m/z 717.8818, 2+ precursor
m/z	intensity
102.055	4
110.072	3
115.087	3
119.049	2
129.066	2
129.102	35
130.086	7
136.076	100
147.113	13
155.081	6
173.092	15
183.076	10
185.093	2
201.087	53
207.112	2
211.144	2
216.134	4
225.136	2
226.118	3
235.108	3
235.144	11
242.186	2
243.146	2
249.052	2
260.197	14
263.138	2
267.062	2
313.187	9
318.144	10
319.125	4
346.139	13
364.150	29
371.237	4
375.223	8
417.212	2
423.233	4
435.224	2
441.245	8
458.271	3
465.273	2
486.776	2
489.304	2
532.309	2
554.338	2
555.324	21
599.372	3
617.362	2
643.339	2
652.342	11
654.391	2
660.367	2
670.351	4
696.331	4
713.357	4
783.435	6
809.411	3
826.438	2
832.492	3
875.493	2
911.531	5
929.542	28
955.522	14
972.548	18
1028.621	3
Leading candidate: EAYVPSKQ(deam)RDLK (confidence 0.95)
Mods: deamidation on Q8 | Monoisotopic mass: 1433.7514 Da | Precursor mass error: -1.7 ppm | Matched intensity: 69% | Bond coverage: 8 of 11
Peaks accounted for:
| m/z | ion |
|---|---|
| 102.055 | a1 |
| 129.102 | y1-H2O |
| 130.086 | y1-NH3 |
| 136.076 | imm Y |
| 147.113 | y1 |
| 173.092 | a2 |
| 183.076 | b2-H2O |
| 185.093 | internal PS |
| 201.087 | b2 |
| 207.112 | internal AY-CO |
| 216.134 | internal SK |
| 235.108 | internal AY |
| 235.144 | internal YV-CO |
| 242.186 | y2-H2O |
| 260.197 | y2 |
| 263.138 | internal YV |
| 313.187 | internal PSK |
| 346.139 | b3-H2O |
| 364.150 | b3 |
| 375.223 | y3 |
| 486.776 | y8++ |
| 643.339 | y5-NH3 |
| 660.367 | y5 |
| 713.357 | internal PSKQ(deam)RD |
| 875.493 | y7 |
| 955.522 | y8-NH3 |
| 972.548 | y8 |

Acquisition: Species of origin: Homo sapiens. Sample conditions: material: colon mucosa biopsy; clinical group: rheumatoid arthritis, gastrointestinal healthy; method: label-free LC-MS/MS, Q Exactive Plus, positive DDA. Proteins were subjected to digestion with trypsin. Peptides were fragmented with HCD.